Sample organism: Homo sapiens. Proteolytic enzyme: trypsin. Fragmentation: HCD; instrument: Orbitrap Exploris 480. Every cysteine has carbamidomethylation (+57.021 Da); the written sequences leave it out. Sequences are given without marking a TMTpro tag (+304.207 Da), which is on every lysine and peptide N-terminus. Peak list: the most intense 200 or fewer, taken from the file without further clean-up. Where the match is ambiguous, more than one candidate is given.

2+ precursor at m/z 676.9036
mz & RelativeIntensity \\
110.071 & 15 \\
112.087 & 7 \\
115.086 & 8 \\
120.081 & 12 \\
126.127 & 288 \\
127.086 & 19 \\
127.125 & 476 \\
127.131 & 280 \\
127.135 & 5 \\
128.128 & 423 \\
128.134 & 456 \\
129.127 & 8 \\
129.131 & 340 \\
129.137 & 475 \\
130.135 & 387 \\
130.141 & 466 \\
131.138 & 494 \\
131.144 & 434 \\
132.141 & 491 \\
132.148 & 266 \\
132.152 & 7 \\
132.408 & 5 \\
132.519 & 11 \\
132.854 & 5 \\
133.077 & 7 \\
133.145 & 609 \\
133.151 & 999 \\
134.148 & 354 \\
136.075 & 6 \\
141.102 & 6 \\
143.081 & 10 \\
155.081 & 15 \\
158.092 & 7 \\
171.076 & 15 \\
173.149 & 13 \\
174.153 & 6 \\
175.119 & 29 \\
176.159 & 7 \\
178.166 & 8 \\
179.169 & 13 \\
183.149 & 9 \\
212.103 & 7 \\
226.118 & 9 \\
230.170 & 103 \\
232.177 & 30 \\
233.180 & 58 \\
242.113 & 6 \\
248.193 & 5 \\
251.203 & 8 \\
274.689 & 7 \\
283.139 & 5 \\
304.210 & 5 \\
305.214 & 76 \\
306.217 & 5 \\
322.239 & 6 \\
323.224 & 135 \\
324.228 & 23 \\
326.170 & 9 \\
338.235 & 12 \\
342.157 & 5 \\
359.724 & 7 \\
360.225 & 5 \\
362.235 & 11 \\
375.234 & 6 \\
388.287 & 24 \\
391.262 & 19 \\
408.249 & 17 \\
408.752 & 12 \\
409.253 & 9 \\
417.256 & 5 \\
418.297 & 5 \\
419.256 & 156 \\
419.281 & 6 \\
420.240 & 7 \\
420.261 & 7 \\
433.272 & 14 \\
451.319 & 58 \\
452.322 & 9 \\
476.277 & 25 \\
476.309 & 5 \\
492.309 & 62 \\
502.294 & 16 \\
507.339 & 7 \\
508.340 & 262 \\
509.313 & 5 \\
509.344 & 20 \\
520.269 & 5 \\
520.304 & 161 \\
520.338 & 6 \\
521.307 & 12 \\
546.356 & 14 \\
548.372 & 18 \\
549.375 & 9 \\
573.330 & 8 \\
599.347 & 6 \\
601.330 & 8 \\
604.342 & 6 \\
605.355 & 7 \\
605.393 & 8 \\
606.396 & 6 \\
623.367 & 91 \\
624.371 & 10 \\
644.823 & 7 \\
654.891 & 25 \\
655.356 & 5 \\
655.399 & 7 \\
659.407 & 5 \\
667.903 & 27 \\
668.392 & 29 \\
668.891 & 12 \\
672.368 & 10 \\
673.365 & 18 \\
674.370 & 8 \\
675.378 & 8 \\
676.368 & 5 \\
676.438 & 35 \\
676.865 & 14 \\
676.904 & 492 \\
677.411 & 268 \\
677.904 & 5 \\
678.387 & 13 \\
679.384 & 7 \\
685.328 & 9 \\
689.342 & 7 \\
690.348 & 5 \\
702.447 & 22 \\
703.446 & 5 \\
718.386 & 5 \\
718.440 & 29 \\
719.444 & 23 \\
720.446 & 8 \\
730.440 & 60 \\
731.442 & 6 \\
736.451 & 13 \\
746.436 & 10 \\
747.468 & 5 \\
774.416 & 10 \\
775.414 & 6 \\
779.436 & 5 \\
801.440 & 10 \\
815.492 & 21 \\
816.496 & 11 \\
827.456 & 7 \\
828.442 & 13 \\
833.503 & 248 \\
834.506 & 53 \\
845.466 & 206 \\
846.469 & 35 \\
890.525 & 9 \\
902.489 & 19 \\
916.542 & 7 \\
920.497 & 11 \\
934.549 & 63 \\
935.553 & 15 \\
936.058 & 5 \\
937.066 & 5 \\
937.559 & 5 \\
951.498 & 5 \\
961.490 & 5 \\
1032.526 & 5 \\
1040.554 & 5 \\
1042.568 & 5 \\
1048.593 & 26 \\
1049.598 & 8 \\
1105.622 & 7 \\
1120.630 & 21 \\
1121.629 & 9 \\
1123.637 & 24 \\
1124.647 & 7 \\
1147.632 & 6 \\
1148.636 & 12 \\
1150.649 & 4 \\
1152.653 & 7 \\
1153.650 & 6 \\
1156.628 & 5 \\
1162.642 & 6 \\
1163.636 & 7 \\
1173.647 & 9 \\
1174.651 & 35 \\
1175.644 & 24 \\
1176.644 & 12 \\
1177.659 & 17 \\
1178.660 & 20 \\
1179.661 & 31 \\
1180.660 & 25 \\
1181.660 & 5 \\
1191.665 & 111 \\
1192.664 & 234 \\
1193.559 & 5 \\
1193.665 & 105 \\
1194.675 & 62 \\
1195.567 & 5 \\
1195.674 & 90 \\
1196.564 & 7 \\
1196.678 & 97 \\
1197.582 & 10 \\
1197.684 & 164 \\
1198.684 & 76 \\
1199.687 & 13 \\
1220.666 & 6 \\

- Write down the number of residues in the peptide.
  The peptide is 7 residues long.

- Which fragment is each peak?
  451.319 [y1 +K] | 508.340 [y2 +G] | 623.367 [y3 +D] | 736.451 [y4 +I] | 833.503 [y5 +P] | 417.256 [y5 2+] | 934.549 [y6 +T] | 419.256 [b1 +N] | 520.304 [b2 +T] | 730.440 [b4 +PI] | 845.466 [b5 +D] | 902.489 [b6 +G] | 605.355 [y3-H2O] | 718.440 [y4-H2O] | 359.724 [y4-H2O 2+] | 815.492 [y5-H2O] | 408.249 [y5-H2O 2+] | 916.542 [y6-H2O] | 502.294 [b2-H2O] | 599.347 [b3-H2O] | 827.456 [b5-H2O] | 828.442 [b5-NH3] | 391.262 [a1] | 492.309 [a2] | 702.447 [a4] | 667.903 [precursor-H2O 2+] | 668.392 [precursor-NH3 2+] | 676.904 [precursor 2+] | 326.170 [int PID] | 305.214 [cleaved tag] | 126.127 [reporter] | 127.125 [reporter] | 127.131 [reporter] | 127.135 [reporter] | 128.128 [reporter] | 128.134 [reporter] | 129.127 [reporter] | 129.131 [reporter] | 129.137 [reporter] | 130.135 [reporter] | 130.141 [reporter] | 131.138 [reporter] | 131.144 [reporter] | 132.141 [reporter] | 132.148 [reporter] | 132.152 [reporter] | 133.145 [reporter] | 133.151 [reporter] | 134.148 [reporter] | 306.217 [cleaved tag iso1] | 360.225 [y4-H2O 2+ iso1] | 408.752 [y5-H2O 2+ iso1] | 409.253 [y5-H2O 2+ iso2] | 420.261 [b1 iso1] | 452.322 [y1 iso1] | 509.344 [y2 iso1] | 521.307 [b2 iso1] | 624.371 [y3 iso1] | 668.891 [precursor-NH3 2+ iso1] | 677.411 [precursor 2+ iso1] | 703.446 [a4 iso1] | 719.444 [y4-H2O iso1] | 720.446 [y4-H2O iso2] | 731.442 [b4 iso1] | 816.496 [y5-H2O iso1] | 834.506 [y5 iso1] | 846.469 [b5 iso1] | 935.553 [y6 iso1]

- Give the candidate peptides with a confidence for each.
  NTPIDGK
Confidence: almost certain

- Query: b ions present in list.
  b1, b2, b4, b5 and b6.

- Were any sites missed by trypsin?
  None.

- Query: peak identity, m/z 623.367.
  Assignment for m/z 623.367: y3, i.e. the last 3 residues (DGK), charge 1+.